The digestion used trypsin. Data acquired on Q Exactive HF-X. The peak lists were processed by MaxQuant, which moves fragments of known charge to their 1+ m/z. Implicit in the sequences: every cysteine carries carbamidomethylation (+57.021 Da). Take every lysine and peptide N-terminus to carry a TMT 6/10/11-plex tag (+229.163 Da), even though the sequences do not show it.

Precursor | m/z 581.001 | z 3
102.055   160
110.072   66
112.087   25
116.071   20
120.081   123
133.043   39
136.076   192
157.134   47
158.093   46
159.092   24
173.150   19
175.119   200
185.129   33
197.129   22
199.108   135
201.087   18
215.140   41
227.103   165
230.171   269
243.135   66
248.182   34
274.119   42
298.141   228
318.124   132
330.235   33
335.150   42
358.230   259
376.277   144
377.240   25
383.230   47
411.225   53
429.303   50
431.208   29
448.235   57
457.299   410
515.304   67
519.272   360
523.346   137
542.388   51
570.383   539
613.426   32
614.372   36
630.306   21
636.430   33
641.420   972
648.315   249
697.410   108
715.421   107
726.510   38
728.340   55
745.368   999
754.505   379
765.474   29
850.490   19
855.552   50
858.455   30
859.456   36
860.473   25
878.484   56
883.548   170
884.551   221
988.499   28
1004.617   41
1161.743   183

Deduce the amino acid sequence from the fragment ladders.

Precursor at m/z 581.001 and 3+, hence neutral mass 1739.981 Da.

The y series is read from the C-terminus and starts from water plus a proton (19.018):
y1 175.119: +156.101 = R
y2 335.150: +160.031 = C(+57.02)
y3 448.235: +113.085 = L/I
y4 519.272: +71.037 = A
y5 648.315: +129.043 = E
y6 745.368: +97.053 = P
y7 858.455: +113.087 = L/I
Last y ion to MH+: 882.53 = a gap that this step does not resolve

b ladder from the N-terminus, baseline proton = 1.007:
b1 358.230: +357.223 = Q with the terminal +229.16
b2 457.299: +99.069 = V
b3 570.383: +113.084 = L/I
b4 641.420: +71.037 = A
b5 754.505: +113.085 = L/I
b6 883.548: +129.043 = E

matched_peptide = QVLALELPEALCR; calculated_mass = 1739.981 Da. Note that the steps do not separate L from I.

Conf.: high
Fragment ions: y1 at 175.12; y2 at 335.15; y3 at 448.24; y4 at 519.27; y5 at 648.32; y6 at 745.37; y7 at 858.46; b1 at 358.23; b2 at 457.30; b3 at 570.38; b4 at 641.42; b5 at 754.51; b6 at 883.55; y1-NH3 at 158.09; y2-NH3 at 318.12; y3-NH3 at 431.21; y5-H2O at 630.31; y6-NH3 at 728.34; a1 at 330.24; a2 at 429.30; a3 at 542.39; a4 at 613.43; a5 at 726.51; a6 at 855.55; int(LA-CO) at 157.13; int(LA) at 185.13; int(PE-CO) at 199.11; int(EA) at 201.09; int(LE-CO) at 215.14; int(PE) at 227.10; int(LE) at 243.14; int(PEA) at 298.14; int(LPEA) at 411.23; imm(E) at 102.06; imm(R-NH3) at 112.09; imm(C(cam)) at 133.04; intact tag at 230.17